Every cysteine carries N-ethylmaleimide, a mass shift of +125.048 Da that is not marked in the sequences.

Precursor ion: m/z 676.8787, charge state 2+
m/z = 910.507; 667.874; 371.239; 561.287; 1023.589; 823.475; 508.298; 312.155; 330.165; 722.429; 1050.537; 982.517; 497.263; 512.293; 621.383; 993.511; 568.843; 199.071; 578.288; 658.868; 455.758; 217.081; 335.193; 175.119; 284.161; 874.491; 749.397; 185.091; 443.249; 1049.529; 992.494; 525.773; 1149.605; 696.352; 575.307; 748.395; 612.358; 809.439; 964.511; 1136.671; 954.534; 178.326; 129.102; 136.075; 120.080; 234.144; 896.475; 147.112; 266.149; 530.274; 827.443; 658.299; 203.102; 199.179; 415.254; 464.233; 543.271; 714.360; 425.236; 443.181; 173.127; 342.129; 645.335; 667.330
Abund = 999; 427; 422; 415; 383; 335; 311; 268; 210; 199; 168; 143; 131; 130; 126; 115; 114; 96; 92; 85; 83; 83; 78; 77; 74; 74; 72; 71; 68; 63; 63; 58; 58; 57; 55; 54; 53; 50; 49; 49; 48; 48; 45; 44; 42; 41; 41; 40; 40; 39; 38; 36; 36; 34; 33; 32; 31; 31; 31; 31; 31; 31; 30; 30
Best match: ESLLSTTLHPVR (prob. 99%)
Calculated monoisotopic mass: 1351.7460 Da
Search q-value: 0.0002
Residues the ladder does not order: P10-V11
Explained peaks:
- 175.119: y1
- 185.091: int(TT-H2O)
- 199.071: b2-H2O
- 203.102: int(TT)
- 217.081: b2
- 312.155: b3-H2O
- 330.165: b3
- 371.239: y3
- 415.254: a4
- 425.236: b4-H2O
- 443.249: b4
- 455.758: y8++
- 508.298: y4
- 568.843: y10++
- 612.358: y11++
- 621.383: y5
- 667.874: prec-H2O++
- 714.360: b7-H2O
- 722.429: y6
- 823.475: y7
- 827.443: b8-H2O
- 910.507: y8
- 964.511: b9-H2O
- 982.517: b9
- 1023.589: y9
- 1136.671: y10

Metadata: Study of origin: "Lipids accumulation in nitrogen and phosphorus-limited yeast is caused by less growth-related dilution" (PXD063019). The study covers Yarrowia lipolytica and Rhodotorula toruloides. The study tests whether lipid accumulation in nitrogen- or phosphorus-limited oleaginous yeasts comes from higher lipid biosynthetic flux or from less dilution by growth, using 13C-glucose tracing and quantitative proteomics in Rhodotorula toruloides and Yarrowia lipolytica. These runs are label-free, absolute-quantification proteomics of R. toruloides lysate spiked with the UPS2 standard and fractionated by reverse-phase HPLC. Protease for the digest: trypsin. The data were collected using HCD fragmentation.